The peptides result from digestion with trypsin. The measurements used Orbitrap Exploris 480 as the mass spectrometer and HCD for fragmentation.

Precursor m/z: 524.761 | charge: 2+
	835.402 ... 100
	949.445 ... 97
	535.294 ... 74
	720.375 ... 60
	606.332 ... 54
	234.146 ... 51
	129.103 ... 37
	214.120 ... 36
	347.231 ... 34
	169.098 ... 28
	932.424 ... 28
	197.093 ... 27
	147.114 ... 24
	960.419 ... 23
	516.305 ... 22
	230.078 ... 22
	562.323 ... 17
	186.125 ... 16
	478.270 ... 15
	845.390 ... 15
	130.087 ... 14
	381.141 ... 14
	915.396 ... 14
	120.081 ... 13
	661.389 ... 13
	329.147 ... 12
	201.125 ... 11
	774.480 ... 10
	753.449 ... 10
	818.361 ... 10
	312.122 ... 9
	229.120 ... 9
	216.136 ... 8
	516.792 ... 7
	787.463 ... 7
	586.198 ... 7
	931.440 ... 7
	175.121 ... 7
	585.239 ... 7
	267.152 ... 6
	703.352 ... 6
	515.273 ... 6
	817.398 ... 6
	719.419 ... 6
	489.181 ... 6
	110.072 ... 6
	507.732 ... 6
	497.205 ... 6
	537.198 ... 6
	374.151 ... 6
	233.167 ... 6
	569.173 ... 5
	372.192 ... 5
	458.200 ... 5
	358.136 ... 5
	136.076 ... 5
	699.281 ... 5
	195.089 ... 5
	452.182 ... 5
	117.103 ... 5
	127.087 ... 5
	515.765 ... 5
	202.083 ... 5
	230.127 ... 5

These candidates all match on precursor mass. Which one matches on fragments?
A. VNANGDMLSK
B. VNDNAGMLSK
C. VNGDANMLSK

B.

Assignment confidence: 0.99
Explained peaks: y1 (147.114), y2 (234.146), y3 (347.231), y4 (478.270), y5 (535.294), y6 (606.332), y7 (720.375), y8 (835.402), y9 (949.445), b2 (214.120), b3 (329.147), y1-H2O (129.103), y1-NH3 (130.087), y2-H2O (216.136), y7-NH3 (703.352), y8-H2O (817.398), y9-H2O (931.440), y9-NH3 (932.424), b2-NH3 (197.093), b3-NH3 (312.122), b5-NH3 (497.205), a2 (186.125), internal LS (201.125), internal ND-CO (202.083), internal ND (230.078), internal DNAG (358.136), internal NAGM (374.151)